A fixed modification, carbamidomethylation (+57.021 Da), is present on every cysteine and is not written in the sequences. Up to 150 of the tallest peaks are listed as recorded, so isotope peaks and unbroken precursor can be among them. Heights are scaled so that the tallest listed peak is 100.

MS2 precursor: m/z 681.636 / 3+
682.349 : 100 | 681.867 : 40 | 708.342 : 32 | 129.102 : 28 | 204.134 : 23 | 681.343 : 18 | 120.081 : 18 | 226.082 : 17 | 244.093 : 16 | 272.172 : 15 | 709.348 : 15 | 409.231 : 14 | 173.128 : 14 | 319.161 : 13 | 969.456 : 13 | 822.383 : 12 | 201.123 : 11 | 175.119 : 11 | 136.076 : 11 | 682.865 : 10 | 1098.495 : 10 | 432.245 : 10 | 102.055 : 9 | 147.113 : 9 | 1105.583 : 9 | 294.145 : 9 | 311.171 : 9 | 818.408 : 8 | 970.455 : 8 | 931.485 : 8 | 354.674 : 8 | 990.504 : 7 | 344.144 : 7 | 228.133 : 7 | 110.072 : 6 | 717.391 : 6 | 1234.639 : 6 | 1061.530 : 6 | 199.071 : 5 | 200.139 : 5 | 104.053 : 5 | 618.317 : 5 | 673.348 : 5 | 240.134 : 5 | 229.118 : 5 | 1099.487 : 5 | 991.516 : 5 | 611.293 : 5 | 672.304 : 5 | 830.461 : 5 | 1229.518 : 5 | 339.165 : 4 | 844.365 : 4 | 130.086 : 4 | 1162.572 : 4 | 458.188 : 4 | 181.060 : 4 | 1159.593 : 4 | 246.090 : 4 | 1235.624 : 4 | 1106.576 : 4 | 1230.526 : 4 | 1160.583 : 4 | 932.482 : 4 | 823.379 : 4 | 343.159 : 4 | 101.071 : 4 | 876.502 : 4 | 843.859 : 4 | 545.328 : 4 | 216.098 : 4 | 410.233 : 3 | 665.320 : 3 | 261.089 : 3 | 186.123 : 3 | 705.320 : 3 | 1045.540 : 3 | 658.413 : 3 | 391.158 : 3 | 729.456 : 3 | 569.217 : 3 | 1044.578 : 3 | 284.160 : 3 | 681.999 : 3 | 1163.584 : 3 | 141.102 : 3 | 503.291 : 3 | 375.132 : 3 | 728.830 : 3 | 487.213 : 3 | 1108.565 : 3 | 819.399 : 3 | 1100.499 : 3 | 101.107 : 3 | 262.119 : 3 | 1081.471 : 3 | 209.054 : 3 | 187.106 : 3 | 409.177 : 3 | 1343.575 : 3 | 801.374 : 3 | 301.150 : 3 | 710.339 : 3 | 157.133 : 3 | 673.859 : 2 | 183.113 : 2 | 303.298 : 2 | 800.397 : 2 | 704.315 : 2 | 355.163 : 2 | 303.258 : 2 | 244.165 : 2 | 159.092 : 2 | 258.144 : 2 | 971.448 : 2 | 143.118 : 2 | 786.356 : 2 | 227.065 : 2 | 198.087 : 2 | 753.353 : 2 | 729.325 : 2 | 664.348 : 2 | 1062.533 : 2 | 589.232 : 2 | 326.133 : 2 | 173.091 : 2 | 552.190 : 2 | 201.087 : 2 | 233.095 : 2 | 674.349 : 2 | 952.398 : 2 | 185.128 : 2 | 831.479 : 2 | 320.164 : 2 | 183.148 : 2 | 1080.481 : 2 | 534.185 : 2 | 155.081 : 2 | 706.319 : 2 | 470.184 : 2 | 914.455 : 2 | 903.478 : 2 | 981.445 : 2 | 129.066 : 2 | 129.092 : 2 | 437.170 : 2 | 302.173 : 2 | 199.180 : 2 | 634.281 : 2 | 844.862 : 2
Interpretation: ENIDDLNMEFNPSDHPR
How sure: 99%
Calculated mass: 2041.8800 Da
Peak identities: a1 = 102.055, imm. M = 104.053, imm. H = 110.072, imm. F = 120.081, y1 = 175.119, a2 = 216.098, b2-H2O = 226.082, b2-NH3 = 227.065, b2 = 244.093, y2 = 272.172, b3-H2O = 339.165, int(NID) = 343.159, int(IDD) = 344.144, y6(2+) = 354.674, int(NME) = 375.132, int(EFN) = 391.158, y3 = 409.231, y3 isotope = 410.233, int(NIDD) = 458.188, b5-H2O = 569.217, y5 = 611.293, y11(2+) = 672.304, y6 = 708.342, y6 isotope = 709.348, y12(2+) = 728.830, y12(2+) isotope = 729.325, y13(2+) = 786.356, y7 = 822.383, y14(2+) = 843.859, y14(2+) isotope = 844.365, y14(2+) 2nd isotope = 844.862, y8 = 969.456, y8 isotope = 970.455, y9-H2O = 1080.481, y9-NH3 = 1081.471, y9 = 1098.495, y10 = 1229.518, y10 isotope = 1230.526, y11 = 1343.575
Probable second peptide in the scan: KENDFALIIDGK [z=2] - y1 = 147.113, y2 = 204.134, b2 = 258.144, y3 = 319.161, y4 = 432.245, b4 = 487.213, y5 = 545.328, b5 = 634.281, y6 = 658.413, b6 = 705.320, b7 = 818.408, b8 = 931.485, b9 = 1044.578, y10 = 1105.583, b10 = 1159.593, y11 = 1234.639

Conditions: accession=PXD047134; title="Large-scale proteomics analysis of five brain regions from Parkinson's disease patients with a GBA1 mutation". Taxonomy: Homo sapiens. Conditions of this sample: material: brain tissue; clinical group: idiopathic Parkinson's disease. enzyme=trypsin. Spectra were recorded on Q Exactive HF using HCD fragmentation.